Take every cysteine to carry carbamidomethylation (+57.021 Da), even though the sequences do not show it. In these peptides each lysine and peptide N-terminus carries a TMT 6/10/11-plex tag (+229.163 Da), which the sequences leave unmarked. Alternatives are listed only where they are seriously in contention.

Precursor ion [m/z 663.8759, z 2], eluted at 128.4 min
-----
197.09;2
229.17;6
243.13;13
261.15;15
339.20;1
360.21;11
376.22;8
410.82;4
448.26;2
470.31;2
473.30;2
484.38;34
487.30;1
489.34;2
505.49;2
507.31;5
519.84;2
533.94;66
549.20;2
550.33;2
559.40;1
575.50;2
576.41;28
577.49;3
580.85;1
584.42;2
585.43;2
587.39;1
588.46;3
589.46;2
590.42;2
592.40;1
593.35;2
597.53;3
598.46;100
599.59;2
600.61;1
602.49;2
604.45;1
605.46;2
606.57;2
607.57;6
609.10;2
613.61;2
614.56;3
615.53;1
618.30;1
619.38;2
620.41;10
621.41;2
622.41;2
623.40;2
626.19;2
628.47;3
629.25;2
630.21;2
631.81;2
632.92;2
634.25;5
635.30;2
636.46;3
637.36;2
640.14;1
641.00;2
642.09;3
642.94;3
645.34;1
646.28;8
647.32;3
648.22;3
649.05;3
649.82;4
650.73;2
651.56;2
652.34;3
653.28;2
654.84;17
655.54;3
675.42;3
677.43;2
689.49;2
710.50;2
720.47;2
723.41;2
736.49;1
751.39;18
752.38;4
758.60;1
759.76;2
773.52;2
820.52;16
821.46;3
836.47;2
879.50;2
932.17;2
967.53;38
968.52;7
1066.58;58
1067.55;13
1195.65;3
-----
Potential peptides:
1) AFQPFFVEL (confident)
Molecular formula: C64[13C]4H96N11[15N]O15 | Calculated monoisotopic mass: 1325.7223 Da | Precursor error: +11.3 ppm | Explained intensity: 40% | Backbone bonds with an ion: 6 of 8 | Measured neutral mass: 1325.737 Da | Order not shown by the fragments: A1-F2, P4-F5
Peak identities: y2-18 at 243.13; y2 at 261.15; y3 at 360.21; b2 at 448.26; y4 at 507.31; b3 at 576.41; b3 M+1 at 577.49; y5-18 at 636.46; precursor-18^2 at 654.84; y6 at 751.39; y6 M+1 at 752.38; b5 at 820.52; b5 M+1 at 821.46; b6 at 967.53; b6 M+1 at 968.52; b7 at 1066.58; b7 M+1 at 1067.55; b8 at 1195.65

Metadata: Sample origin: Homo sapiens. Conditions of this sample: material: formalin-fixed paraffin-embedded tumour tissue; clinical group: soft tissue sarcoma; mixed: 10 sarcoma patient samples plus pooled reference; fraction: high-pH fraction 04. Protease used: trypsin. The mass spectrometer used was Orbitrap Fusion Lumos, with CID as the fragmentation method. The fragment scans are low resolution (about ±0.5 m/z).